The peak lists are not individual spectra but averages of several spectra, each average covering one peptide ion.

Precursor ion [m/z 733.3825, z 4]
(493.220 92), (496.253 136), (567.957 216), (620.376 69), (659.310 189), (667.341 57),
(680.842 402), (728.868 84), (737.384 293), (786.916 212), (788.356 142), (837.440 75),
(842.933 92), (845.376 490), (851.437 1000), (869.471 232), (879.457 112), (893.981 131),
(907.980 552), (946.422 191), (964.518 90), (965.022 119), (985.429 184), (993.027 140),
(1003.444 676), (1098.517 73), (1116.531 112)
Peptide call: PVRPLGSGDTGSVHLVELLGTGEYFAMK, probability 0.90
Elemental formula: C131H208N34O40S
Backbone bonds with an ion: 13 of 27
Order taken from the database: P1-G6, S7-D9, T10-H14, F25-K28
Peak labels:
- 851.437: b17++
- 1003.444: y9
- 907.980: b18++
- 845.376: y7
- 680.842: b14++
- 737.384: b15++
- 567.957: b17+++
- 786.916: b16++
- 946.422: y8
- 659.310: y5
- 985.429: y9-H2O
- 788.356: y6
- 993.027: b20++
- 496.253: y4
- 965.022: b19++ iso1
- 1116.531: y10
- 879.457: b9
- 493.220: y9-H2O++
- 842.933: b17-NH3++
- 964.518: b19++
- 728.868: p-H2O++++
- 1098.517: y10-H2O
- 620.376: b6

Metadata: The biological source of the sample is Zea mays. The peptide ions were fragmented by CID.